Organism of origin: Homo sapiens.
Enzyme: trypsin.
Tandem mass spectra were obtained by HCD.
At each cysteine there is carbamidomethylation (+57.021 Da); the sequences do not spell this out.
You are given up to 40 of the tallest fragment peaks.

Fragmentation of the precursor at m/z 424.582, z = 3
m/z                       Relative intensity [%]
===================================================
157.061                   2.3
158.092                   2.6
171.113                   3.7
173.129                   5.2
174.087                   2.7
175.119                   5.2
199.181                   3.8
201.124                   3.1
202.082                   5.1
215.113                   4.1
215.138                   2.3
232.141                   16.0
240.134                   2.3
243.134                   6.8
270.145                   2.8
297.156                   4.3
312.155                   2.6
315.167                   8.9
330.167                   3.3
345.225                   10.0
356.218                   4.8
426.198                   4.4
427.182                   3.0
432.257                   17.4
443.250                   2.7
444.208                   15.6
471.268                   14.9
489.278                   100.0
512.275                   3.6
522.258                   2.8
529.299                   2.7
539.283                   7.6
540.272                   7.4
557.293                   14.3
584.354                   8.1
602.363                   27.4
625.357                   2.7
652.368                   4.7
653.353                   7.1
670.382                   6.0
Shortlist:
1. NSLEILLGSIGR (prob. 0.99)
Modifications: none
Formula: C55H98N16O18
Explained intensity: 94%
Taxon: Homo sapiens
Precursor neutral mass: 1270.724 Da
Order taken from the database: N1-S2
Fragment ions:
175.119: y1
232.141: y2
345.225: y3
432.257: y4
489.278: y5
602.363: y6
202.082: b2
315.167: b3
444.208: b4
557.293: b5
670.382: b6
158.092: y1-NH3
215.113: y2-NH3
471.268: y5-H2O
584.354: y6-H2O
297.156: b3-H2O
426.198: b4-H2O
427.182: b4-NH3
539.283: b5-H2O
540.272: b5-NH3
652.368: b6-H2O
653.353: b6-NH3
174.087: a2
529.299: a5
171.113: int LG
173.129: int SL-CO
201.124: int SL
215.138: int LE-CO
243.134: int LE
312.155: int SLE-H2O
330.167: int SLE
356.218: int LEI
443.250: int SLEI